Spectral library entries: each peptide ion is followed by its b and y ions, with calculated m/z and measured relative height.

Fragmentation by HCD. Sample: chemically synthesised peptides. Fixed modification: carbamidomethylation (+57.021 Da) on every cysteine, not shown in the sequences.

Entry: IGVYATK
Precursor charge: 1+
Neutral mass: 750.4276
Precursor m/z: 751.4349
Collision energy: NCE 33
Product m/z;abundance;assignment
147.113;28;y1
171.113;27;b2
248.160;75;y2
270.181;79;b3
319.198;89;y3
433.245;14;b4
482.261;100;y4
504.282;17;b5
581.329;20;y5
605.329;10;b6
638.351;28;y6

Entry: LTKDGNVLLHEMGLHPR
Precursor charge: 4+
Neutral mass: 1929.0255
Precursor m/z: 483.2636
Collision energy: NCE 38
Product m/z;abundance;assignment
175.119;42;y1
205.119;10;y3++
215.139;17;b2
258.145;2;b5++
272.172;100;y2
315.166;2;b6++
326.164;8;y8+++
409.231;32;y3
420.213;2;y7++
458.261;6;b4
488.743;65;y8++
515.282;3;b5
522.315;8;y4
545.285;15;y9++
579.336;46;y5
601.827;9;y10++
629.325;14;b6
651.361;2;y11++
710.377;91;y6
728.394;14;b7
736.893;3;y13++
794.407;10;y14++
839.419;98;y7
976.478;40;y8
1089.562;17;y9
1202.646;8;y10

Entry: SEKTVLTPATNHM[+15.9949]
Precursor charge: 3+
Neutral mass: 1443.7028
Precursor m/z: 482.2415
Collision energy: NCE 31
Product m/z;abundance;assignment
166.053;39;y1
173.092;2;b3++
217.082;8;b2
303.112;15;y2
343.650;100;y6++
345.177;3;b3
380.216;10;b7++
394.174;7;y7++
417.155;5;y3
446.225;8;b4
518.203;26;y4
545.293;21;b5
589.240;31;y5
658.377;32;b6
686.293;72;y6
759.425;15;b7
787.340;4;y7

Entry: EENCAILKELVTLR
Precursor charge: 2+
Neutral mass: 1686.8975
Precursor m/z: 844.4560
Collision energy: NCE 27
Product m/z;abundance;assignment
175.119;20;y1
259.092;5;b2
288.203;3;y2
373.135;6;b3
389.251;24;y3
488.319;14;y4
533.166;10;b4
578.377;3;y10++
601.403;20;y5
604.203;25;b5
658.392;21;y11++
715.413;73;y12++
717.287;23;b6
730.446;47;y6
779.935;20;y13++
830.371;11;b7
858.541;62;y7
971.625;100;y8
1084.709;44;y9
1087.509;13;b9
1155.746;24;y10
1200.593;5;b10
1299.661;7;b11
1315.777;9;y11

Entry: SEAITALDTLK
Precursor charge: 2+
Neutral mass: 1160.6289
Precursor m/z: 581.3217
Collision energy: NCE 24
Product m/z;abundance;assignment
147.113;2;y1
217.082;58;b2
288.119;72;b3
361.245;3;y3
381.224;1;y7++
401.203;17;b4
437.766;2;y8++
473.284;2;y9++
476.271;7;y4
502.251;5;b5
573.288;3;b6
589.356;12;y5
660.393;24;y6
686.372;2;b7
761.440;100;y7
874.524;31;y8
945.562;57;y9

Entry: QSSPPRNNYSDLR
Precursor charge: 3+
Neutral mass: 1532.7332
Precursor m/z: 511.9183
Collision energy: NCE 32
Product m/z;abundance;assignment
175.119;6;y1
216.098;4;b2
288.203;100;y2
303.130;1;b3
403.230;4;y3
490.262;16;y4
519.260;3;y8++
567.786;41;y9++
616.313;41;y10++
653.337;5;b6
659.829;33;y11++
703.345;17;y12++
767.379;2;b7
881.422;2;b8

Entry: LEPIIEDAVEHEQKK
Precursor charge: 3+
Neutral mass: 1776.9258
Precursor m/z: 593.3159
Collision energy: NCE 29
Product m/z;abundance;assignment
147.113;4;y1
243.134;23;b2
403.266;2;y3
453.271;2;b4
484.762;2;y8++
542.275;3;y9++
606.796;9;y10++
663.338;49;y11++
669.368;4;y5
719.880;13;y12++
768.407;100;y13++
798.410;4;y6
897.479;2;y7
968.516;2;y8
1083.543;3;y9
1212.585;5;y10
1325.670;4;y11

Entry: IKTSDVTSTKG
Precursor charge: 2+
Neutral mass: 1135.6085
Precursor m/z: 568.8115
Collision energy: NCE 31
Product m/z;abundance;assignment
76.039;7;y1
204.134;12;y2
242.186;29;b2
305.182;60;y3
322.684;3;b6++
343.234;7;b3
392.214;5;y4
416.724;3;b8++
493.262;9;y5
512.269;49;y10++
531.295;4;b10++
545.293;3;b5
592.330;8;y6
644.361;3;b6
707.357;7;y7
794.389;16;y8
832.441;3;b8
895.437;100;y9
933.489;5;b9
1023.532;4;y10

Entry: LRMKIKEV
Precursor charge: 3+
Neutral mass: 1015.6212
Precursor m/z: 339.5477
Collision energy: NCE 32
Product m/z;abundance;assignment
118.086;30;y1
270.192;64;b2
321.710;17;b5++
375.224;34;y3
385.757;25;b6++
401.233;19;b3
450.278;11;b7++
488.308;19;y4
529.328;100;b4
642.412;30;b5